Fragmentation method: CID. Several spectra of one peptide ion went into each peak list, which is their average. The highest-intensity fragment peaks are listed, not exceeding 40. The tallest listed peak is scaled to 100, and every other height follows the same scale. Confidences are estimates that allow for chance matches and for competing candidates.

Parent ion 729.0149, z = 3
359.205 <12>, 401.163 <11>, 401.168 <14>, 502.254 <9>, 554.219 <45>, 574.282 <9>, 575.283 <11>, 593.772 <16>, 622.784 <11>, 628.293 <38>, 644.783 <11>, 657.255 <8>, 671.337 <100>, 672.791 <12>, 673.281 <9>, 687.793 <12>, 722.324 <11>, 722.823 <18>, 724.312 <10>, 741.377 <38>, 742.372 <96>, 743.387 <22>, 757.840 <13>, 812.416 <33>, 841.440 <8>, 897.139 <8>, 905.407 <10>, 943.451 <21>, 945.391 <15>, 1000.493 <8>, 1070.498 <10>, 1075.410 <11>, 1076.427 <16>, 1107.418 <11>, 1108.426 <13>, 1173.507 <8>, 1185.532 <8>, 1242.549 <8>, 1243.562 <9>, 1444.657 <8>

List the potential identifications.
1. RDEVQIAMGN[Deamidated]GN[Deamidated]GVAPSQPSR (high, 99%)

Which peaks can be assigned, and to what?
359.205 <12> y3, 401.163 <11> ?, 401.168 <14> b3, 502.254 <9> ?, 554.219 <45> ?, 574.282 <9> y5, 575.283 <11> ?, 593.772 <16> ?, 622.784 <11> ?, 628.293 <38> b5, 644.783 <11> ?, 657.255 <8> ?, 671.337 <100> y6, 672.791 <12> b13^2, 673.281 <9> ?, 687.793 <12> ?, 722.324 <11> b14^2, 722.823 <18> y15^2, 724.312 <10> ?, 741.377 <38> b6, 742.372 <96> y7, 743.387 <22> y7 M+1, 757.840 <13> b15^2, 812.416 <33> b7, 841.440 <8> y8, 897.139 <8> ?, 905.407 <10> b18-17^2, 943.451 <21> b8, 945.391 <15> ?, 1000.493 <8> b9, 1070.498 <10> y11, 1075.410 <11> ?, 1076.427 <16> ?, 1107.418 <11> ?, 1108.426 <13> ?, 1173.507 <8> ?, 1185.532 <8> y12, 1242.549 <8> y13, 1243.562 <9> y13 M+1, 1444.657 <8> y15